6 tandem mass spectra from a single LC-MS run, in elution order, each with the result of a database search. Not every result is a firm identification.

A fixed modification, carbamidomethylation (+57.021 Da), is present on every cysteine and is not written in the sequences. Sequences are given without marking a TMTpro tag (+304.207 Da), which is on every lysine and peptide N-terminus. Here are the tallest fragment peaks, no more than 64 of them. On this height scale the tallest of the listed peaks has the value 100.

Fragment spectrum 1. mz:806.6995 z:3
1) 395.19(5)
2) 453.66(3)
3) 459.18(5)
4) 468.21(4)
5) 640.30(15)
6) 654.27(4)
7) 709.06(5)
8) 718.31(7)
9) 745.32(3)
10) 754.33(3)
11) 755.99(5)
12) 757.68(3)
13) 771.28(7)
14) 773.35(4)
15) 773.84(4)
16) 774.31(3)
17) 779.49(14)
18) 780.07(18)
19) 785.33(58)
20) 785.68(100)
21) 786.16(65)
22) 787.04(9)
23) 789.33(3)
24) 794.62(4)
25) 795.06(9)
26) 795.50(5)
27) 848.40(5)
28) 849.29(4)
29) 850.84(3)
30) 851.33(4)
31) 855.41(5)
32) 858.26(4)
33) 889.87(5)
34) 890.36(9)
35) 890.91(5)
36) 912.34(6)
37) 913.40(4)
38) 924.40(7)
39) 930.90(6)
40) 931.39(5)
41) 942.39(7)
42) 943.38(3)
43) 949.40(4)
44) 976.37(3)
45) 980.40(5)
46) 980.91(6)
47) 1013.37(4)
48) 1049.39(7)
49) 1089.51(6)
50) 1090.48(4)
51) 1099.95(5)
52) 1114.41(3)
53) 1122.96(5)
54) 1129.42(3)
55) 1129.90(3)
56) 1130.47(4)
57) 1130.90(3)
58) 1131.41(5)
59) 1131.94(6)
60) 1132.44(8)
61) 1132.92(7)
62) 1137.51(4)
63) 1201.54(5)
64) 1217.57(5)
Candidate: YGDGGSTFQSTTGHCVHM(ox)R
Confidence: very high
Molecular formula: C94[13C]7H153N29[15N]2O34S2 | Precursor error: -1.9 ppm | Protein match: Heterogeneous nuclear ribonucleoprotein H (HNRNPH1, P31943) | Order not shown by the fragments: G2-D3, H17-R19
Marked peaks:
459.18	y3
718.31	y5
855.41	y6
912.34	y7
1013.37	y8
1114.41	y9
1201.54	y10
789.33	y13++
890.36	y16++
468.21	b1
640.30	b3
754.33	b5
942.39	b7
1089.51	b8
1217.57	b9
850.84	b14++
930.90	b15++
980.40	b16++
924.40	b7-H2O
913.40	y7 13C
943.38	b7 13C
1090.48	b8 13C

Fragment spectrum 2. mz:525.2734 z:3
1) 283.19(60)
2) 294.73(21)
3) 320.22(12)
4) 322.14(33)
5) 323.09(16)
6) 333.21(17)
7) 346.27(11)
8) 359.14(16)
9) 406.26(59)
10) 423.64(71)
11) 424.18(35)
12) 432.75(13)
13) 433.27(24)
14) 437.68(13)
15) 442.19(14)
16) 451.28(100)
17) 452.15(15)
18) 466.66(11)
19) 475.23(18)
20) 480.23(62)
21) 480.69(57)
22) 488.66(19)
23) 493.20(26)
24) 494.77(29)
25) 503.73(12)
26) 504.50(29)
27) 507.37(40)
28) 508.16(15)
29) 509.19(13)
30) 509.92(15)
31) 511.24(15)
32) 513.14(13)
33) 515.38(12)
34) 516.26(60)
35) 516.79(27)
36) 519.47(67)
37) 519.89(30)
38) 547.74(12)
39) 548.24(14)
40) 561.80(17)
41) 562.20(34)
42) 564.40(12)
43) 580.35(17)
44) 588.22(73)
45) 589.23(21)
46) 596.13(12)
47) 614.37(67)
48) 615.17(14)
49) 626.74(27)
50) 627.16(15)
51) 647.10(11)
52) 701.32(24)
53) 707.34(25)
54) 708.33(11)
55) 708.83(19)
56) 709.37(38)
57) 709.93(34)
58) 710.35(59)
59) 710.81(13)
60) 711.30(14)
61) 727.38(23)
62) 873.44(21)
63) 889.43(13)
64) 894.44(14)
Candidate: QYNYLHEFR
Confidence: very high
Molecular formula: C67[13C]7H105N17[15N]2O19 | Precursor error: -1.6 ppm | Protein match: Cyclin-dependent kinase inhibitor 3 (CDKN3, Q16667) | Order not shown by the fragments: Y2-N3, F8-R9
Marked peaks:
322.14	y2
451.28	y3
588.22	y4
294.73	y4++
701.32	y5
432.75	y6++
433.27	b1
710.35	b3
873.44	b4
562.20	b6++
626.74	b7++
519.47	p-H2O+++
452.15	y3 13C
589.23	y4 13C

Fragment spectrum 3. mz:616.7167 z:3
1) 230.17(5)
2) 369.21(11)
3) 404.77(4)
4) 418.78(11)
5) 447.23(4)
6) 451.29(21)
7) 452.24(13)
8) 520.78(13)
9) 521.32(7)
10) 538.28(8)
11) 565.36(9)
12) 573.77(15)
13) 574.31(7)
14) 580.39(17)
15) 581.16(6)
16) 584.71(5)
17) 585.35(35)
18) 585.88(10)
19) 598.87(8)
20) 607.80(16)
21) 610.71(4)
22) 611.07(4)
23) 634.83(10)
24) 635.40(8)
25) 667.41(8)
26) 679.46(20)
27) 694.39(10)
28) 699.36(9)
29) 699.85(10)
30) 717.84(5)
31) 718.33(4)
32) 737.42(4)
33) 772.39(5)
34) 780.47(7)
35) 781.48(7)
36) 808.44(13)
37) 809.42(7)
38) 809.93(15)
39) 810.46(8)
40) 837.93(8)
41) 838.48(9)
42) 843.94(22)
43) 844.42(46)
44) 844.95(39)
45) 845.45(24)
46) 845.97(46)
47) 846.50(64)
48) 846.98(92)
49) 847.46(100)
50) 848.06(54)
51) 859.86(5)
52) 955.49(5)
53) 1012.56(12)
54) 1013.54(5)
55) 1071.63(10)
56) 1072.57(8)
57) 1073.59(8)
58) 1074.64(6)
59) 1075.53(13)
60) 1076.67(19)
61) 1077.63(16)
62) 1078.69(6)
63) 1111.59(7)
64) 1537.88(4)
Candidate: KVGFEVEK
Confidence: very high
Molecular formula: C67[13C]21H145N13[15N]6O22 | Precursor error: -3.0 ppm | Protein match: Ataxin-10 (ATXN10, Q9UBB4) | Order not shown by the fragments: none
Marked peaks:
451.29	y1
580.39	y2
679.46	y3
808.44	y4
404.77	y4++
955.49	y5
1012.56	y6
1111.59	y7
737.42	b1
369.21	b1++
418.78	b2++
447.23	b3++
520.78	b4++
585.35	b5++
634.83	b6++
699.85	b7++
610.71	p-H2O+++
809.42	y4 13C
1013.54	y6 13C

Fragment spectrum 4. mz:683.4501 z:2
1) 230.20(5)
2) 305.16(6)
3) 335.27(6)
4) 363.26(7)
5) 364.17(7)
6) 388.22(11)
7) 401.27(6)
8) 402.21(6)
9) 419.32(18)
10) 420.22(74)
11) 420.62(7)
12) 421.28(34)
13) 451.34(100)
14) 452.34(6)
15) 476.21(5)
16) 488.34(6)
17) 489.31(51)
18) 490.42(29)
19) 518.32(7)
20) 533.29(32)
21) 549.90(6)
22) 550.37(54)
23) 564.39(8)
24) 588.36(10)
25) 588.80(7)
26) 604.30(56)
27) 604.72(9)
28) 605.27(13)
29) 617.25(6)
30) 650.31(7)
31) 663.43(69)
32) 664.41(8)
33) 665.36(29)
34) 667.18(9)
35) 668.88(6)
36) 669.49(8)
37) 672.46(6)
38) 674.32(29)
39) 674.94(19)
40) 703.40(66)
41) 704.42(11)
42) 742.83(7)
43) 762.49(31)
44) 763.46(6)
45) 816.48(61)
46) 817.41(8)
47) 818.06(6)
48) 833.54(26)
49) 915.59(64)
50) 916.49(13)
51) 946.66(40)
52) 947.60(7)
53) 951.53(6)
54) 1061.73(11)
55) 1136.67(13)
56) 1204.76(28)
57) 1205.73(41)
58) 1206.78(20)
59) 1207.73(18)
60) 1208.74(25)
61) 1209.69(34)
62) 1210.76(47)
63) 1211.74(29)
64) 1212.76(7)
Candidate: IDAVIVK
Confidence: moderate
Other possibilities: DIAVIVK (very low)
These differ by one swap of neighbours.
Marked peaks, taking the likeliest candidate:
451.34	y1
550.37	y2
663.43	y3
762.49	y4
833.54	y5
533.29	b2
604.30	b3
703.40	b4
816.48	b5
915.59	b6
674.32	p-H2O++
452.34	y1 13C
664.41	y3 13C
704.42	b4 13C
763.46	y4 13C
817.41	b5 13C
916.49	b6 13C

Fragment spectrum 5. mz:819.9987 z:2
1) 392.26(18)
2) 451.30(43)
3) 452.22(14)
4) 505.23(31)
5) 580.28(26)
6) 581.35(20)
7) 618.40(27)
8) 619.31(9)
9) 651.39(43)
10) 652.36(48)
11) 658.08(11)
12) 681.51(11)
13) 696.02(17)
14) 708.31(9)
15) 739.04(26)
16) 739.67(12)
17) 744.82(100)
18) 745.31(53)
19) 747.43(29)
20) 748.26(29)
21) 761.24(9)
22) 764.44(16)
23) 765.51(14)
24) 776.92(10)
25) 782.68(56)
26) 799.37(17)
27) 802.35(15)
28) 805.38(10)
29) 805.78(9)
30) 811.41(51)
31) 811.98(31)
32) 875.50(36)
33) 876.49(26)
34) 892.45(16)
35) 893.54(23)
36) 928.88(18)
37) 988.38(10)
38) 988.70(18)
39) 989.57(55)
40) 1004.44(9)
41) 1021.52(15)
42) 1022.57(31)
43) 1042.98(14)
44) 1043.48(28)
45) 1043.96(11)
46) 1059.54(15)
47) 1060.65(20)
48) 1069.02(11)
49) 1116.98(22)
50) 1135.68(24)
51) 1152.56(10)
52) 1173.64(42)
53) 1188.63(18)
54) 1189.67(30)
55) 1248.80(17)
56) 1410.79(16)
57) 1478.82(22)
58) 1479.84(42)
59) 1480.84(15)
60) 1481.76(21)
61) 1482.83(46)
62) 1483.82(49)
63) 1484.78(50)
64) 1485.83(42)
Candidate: SILEQLAEK
Confidence: very high
Molecular formula: C61[13C]14H129N13[15N]4O22 | Precursor error: -1.3 ppm | Protein match: Multifunctional protein CAD (CAD, P27708) | Order not shown by the fragments: none
Marked peaks:
451.30	y1
580.28	y2
651.39	y3
764.44	y4
892.45	y5
1021.52	y6
392.26	b1
505.23	b2
618.40	b3
747.43	b4
875.50	b5
988.70	b6
1059.54	b7
1188.63	b8
811.41	p-H2O++
811.98	p-NH3++
452.22	y1 13C
619.31	b3 13C

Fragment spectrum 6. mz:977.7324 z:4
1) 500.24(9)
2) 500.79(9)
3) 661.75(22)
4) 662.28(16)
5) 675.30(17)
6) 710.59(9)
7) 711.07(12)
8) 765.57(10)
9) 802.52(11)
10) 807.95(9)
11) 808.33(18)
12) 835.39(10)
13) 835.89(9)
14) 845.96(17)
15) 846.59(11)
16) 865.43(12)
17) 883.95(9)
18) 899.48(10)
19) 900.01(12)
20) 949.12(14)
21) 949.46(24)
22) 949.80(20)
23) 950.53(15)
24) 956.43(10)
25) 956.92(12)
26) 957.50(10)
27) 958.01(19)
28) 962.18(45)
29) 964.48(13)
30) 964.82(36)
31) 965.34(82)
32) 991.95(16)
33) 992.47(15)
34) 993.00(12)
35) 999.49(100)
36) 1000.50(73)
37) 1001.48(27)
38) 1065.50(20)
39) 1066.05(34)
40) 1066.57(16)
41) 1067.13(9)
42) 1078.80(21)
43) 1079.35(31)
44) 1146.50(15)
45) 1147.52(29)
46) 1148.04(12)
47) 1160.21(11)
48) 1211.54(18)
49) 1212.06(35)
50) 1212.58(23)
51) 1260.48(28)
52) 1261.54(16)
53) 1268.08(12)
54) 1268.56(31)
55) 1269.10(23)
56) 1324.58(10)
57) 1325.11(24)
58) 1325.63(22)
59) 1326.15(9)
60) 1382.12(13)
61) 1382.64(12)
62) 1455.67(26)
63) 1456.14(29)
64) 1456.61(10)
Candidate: ADNNFNKEQQNAFYEILNM(ox)PNLNEEQR
Confidence: high
Molecular formula: C156[13C]14H261N43[15N]4O56S | Precursor error: -2.2 ppm | Protein match: Immunoglobulin G-binding protein A (spa, P38507) | Order not shown by the fragments: A1-Q10, N11-F13, P20-L22, N23-R27
Marked peaks:
675.30	y5
999.49	y8
1146.50	y9
1260.48	y10
808.33	y13++
899.48	b10++
1065.50	b13++
1212.06	b15++
1268.56	b16++
1324.58	b17++
1000.50	y8 13C
1261.54	y10 13C

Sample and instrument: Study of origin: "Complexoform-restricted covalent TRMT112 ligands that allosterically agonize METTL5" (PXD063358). The origin of the sample is Homo sapiens. Conditions of this sample: strain: Ramos; material: cells; extract: streptavidin enrichment of probe-labelled proteins (protein-directed ABPP); method: TMT multiplex, MS3, Orbitrap; multiplexed conditions: DMSO or competitors FWG-1A, FWG-1B, FWG-2A, FWG-2B (50 µM, 3 h) followed by alkyne probes FWG-3A, FWG-3B, FWG-4A, FWG-4B (10 µM, 1 h); fraction: 08. The proteins were cleaved with trypsin. The peptide ions were fragmented by CID. Fragments were measured at unit resolution, so match them within 0.5 m/z.